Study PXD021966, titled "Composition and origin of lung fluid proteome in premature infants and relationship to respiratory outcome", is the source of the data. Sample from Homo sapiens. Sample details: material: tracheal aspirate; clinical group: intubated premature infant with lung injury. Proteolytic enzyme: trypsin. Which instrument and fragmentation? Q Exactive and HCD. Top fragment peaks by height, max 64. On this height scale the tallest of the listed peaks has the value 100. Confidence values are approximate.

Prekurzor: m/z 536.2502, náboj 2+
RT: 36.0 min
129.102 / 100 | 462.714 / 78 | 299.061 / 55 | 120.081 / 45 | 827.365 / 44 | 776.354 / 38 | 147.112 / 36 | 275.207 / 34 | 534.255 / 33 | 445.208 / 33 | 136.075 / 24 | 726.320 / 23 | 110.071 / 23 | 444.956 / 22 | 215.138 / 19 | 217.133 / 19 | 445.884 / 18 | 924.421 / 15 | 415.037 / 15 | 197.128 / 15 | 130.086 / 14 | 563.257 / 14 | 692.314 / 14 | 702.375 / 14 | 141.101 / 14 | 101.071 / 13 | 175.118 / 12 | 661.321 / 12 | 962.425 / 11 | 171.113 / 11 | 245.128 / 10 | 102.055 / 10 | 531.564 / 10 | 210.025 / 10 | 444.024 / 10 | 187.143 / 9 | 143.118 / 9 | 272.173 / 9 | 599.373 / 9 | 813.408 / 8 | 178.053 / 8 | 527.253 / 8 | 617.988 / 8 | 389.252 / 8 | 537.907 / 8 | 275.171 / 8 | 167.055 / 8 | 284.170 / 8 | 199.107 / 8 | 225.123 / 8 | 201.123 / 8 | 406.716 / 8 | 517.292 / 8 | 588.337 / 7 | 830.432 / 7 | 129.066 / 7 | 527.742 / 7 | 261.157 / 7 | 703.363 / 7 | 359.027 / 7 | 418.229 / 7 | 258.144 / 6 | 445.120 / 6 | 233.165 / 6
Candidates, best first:
- FPTYC(cam)QQK [firm]
Modifications: carbamidomethylation on C5; Chemical formula: C48H70N12O14S; Monoisotopic mass: 1070.4855 Da; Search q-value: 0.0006; Protein match: Complement factor I (CFI, P05156); Peptide ends: one end was not made by the enzyme
Ion assignments:
101.071: imm(Q)
120.081: imm(F)
129.102: y1-H2O
130.086: y1-NH3
136.075: imm(Y)
147.112: y1
217.133: a2
245.128: b2
258.144: y2-NH3
275.171: y2
462.714: y7^2+
563.257: y4
726.320: y5
827.365: y6
924.421: y7